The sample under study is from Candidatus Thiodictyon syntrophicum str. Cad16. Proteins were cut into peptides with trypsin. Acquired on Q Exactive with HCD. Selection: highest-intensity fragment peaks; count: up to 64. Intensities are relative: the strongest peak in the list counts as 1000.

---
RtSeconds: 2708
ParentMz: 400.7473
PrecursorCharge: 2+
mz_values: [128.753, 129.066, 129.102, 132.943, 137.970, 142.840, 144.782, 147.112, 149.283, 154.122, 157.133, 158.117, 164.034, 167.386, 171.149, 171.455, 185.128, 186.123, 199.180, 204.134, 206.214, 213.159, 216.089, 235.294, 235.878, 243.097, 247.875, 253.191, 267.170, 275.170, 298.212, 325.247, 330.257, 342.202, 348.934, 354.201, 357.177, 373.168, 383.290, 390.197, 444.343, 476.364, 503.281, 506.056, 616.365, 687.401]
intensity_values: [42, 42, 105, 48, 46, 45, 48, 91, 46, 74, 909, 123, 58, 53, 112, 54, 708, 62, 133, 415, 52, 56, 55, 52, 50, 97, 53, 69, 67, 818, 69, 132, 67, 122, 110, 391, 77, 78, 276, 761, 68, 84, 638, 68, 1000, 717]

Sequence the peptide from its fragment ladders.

Precursor at m/z 400.7473 and 2+, hence neutral mass 799.480 Da.

y ladder (C-terminus first), start = water + proton (19.018):
y1 147.112: +128.094 = K
y2 204.134: +57.022 = G
y3 275.170: +71.036 = A
y4 390.197: +115.027 = D
y5 503.281: +113.084 = L/I
y6 616.365: +113.084 = L/I
y7 687.401: +71.036 = A
Mass difference, last y ion to MH+: 113.09 = L/I

b series (read from the N-terminus; start 1.007, a proton):
b2 185.128: +184.121 = maybe A + L/I; order not shown
b3 298.212: +113.084 = L/I

The matched sequence, LALLDAGK, has a theoretical mass of 799.480 Da. These steps cannot tell L from I.

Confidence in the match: 99%
Matched peaks:
ion	m/z
int AG	129.07
y(1)-H2O	129.10
y(1)	147.11
a(2)	157.13
b(2)	185.13
y(2)-H2O	186.12
y(2)	204.13
y(3)	275.17
b(3)	298.21
int LLD	342.20
int LDAG	357.18
y(4)-NH3	373.17
y(4)	390.20
y(5)	503.28
y(6)	616.37
y(7)	687.40